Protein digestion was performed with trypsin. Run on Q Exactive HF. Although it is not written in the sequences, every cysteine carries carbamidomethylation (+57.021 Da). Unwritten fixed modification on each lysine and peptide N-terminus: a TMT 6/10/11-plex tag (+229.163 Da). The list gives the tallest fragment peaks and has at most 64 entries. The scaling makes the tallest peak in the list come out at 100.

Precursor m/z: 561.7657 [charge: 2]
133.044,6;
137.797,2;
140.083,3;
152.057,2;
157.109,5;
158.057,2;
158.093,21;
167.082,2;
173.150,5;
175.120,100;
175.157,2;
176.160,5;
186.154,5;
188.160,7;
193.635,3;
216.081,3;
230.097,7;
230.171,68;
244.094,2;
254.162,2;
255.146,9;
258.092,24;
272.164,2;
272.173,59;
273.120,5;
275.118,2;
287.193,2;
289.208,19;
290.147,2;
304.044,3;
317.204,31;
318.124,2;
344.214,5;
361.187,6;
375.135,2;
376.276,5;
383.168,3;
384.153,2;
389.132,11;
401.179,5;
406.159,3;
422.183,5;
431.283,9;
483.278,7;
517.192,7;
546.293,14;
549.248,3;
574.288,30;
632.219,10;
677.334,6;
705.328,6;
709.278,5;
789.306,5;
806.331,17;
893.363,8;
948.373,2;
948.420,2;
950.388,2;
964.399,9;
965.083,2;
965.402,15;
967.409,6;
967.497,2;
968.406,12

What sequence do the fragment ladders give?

The precursor sits at m/z 561.7657 with charge 2+, so the neutral mass is 1121.517 Da.

The y series goes from the C-terminus, and its starting value is water plus a proton (19.018):
y1 175.120: +156.102 = R
y2 290.147: +115.027 = D
y4 549.248: +259.101 = tentatively C(+57.02) + V, or M + Q, order unknown
y5 709.278: +160.030 = C(+57.02)
y6 806.331: +97.053 = P
From the final y ion to the full peptide (MH+): 316.19 = S with the terminal +229.16

b-ion series, N-terminus onward, starting at 1.007 (a proton):
b1 317.204: +316.197 = S with the terminal +229.16
b3 574.288: +257.084 = tentatively C(+57.02) + P, or E + Q, order unknown
b4 705.328: +131.040 = M
b6 948.420: +243.092 = tentatively D + Q, or E + N, or G + W, order unknown
Last b ion to MH+ minus water: 156.09 = R

Across the two ladders, b 705.328 to the complement of y 290.147: 128.06 = Q

The assignment is SPCMQDR, and calculation gives its mass as 1121.516 Da.

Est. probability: 0.99
Annotation: 133.044: imm C(cam), 157.109: y1-18, 158.093: y1-17, 175.120: y1, 230.097: internal PC-28, 230.171: intact tag, 244.094: internal QD, 258.092: internal PC, 273.120: y2-17, 289.208: a1, 290.147: y2, 317.204: b1, 375.135: internal MQD, 389.132: internal PCM, 401.179: y3-17, 517.192: internal PCMQ, 546.293: a3, 549.248: y4, 574.288: b3, 632.219: internal PCMQD, 677.334: a4, 705.328: b4, 709.278: y5, 789.306: y6-17, 806.331: y6, 948.420: b6